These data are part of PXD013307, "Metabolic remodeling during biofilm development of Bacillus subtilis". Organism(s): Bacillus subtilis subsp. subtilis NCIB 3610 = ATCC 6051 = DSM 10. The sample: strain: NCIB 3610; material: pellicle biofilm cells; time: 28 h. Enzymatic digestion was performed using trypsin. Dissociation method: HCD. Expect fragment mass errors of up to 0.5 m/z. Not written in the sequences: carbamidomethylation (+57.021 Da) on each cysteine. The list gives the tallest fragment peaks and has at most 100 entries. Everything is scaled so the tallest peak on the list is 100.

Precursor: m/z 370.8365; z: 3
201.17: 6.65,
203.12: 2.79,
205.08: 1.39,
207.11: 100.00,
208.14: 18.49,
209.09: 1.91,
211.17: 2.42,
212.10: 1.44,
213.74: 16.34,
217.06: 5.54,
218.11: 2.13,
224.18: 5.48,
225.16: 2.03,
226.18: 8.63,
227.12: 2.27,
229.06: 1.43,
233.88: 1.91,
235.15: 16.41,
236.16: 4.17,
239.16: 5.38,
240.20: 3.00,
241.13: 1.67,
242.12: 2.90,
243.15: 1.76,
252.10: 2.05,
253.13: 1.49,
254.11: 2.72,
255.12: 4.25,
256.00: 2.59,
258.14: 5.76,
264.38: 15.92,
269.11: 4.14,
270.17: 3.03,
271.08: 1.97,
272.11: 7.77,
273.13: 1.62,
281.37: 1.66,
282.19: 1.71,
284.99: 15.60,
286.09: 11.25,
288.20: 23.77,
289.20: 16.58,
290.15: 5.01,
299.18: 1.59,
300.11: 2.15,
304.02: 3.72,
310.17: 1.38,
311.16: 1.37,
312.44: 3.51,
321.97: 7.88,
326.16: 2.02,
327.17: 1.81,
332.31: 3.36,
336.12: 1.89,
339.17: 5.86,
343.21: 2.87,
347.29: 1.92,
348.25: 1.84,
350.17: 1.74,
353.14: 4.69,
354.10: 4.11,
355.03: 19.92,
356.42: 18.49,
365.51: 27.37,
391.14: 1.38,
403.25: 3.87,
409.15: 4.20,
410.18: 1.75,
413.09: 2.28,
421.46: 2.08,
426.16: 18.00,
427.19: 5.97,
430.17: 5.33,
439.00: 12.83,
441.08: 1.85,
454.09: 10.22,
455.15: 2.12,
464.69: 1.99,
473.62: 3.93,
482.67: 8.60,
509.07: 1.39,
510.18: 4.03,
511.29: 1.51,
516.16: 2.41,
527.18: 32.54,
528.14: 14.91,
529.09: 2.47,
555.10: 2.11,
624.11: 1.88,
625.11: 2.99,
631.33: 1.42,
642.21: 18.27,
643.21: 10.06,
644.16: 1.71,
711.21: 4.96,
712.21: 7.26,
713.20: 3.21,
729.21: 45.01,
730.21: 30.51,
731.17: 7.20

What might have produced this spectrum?
FSFSDTHNR
Estimated confidence: near certain

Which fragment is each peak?
  426.16 y3
  213.74 y3++
  527.18 y4
  264.38 y4++
  642.21 y5
  729.21 y6
  439.00 y7++
  482.67 y8++
  217.06 b2-H2O
  226.18 b4-H2O++
  207.11 a2
  235.15 b4++ or b2
  427.19 y3 iso1
  528.14 y4 iso1
  643.21 y5 iso1